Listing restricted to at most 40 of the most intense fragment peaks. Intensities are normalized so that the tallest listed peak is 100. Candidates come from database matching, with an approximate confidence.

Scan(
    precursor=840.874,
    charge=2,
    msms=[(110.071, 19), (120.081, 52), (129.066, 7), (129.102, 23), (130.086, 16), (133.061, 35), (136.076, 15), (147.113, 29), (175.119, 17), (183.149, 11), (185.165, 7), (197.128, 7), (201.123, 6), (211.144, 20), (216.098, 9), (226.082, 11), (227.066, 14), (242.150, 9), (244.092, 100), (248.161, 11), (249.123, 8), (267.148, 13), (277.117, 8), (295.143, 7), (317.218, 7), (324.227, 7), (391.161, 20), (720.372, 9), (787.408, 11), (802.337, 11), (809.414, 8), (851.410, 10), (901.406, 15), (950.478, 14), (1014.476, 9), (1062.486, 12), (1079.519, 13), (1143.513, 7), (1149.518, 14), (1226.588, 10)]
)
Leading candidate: DQFFEYMM(ox)QQAVK (95%)
Formula: C75H109N17O23S2
Monoisotopic mass: 1679.7324 Da
Share of listed intensity explained: 66%
Backbone bonds with an ion: 8 of 12
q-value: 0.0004
Observed mass: 1679.733 Da
Identified fragments: y1 147.113 | y3 317.218 | y6 720.372 | y7 851.410 | y8 1014.476 | y9 1143.513 | b2 244.092 | b3 391.161 | y1-H2O 129.102 | y1-NH3 130.086 | y7-CH4SO 787.408 | y8-CH4SO 950.478 | y9-CH4SO 1079.519 | y10-CH4SO 1226.588 | b2-H2O 226.082 | b2-NH3 227.066 | a2 216.098 | internal FE-CO 249.123 | internal FF-CO 267.148 | internal FE 277.117 | internal FF 295.143 | imm(F) 120.081 | imm(Y) 136.076

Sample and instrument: The study covers Spodoptera frugiperda and Trichoplusia ni. Conditions of this sample: strain: Sf21; material: cells; extract: tryptic peptides, high pH reversed-phase prefractionated; method: MaxQuant Andromeda peak list, HCD FTMS. Peptides were generated by digestion with trypsin. The peak lists were processed by MaxQuant, which moves fragments of known charge to their 1+ m/z.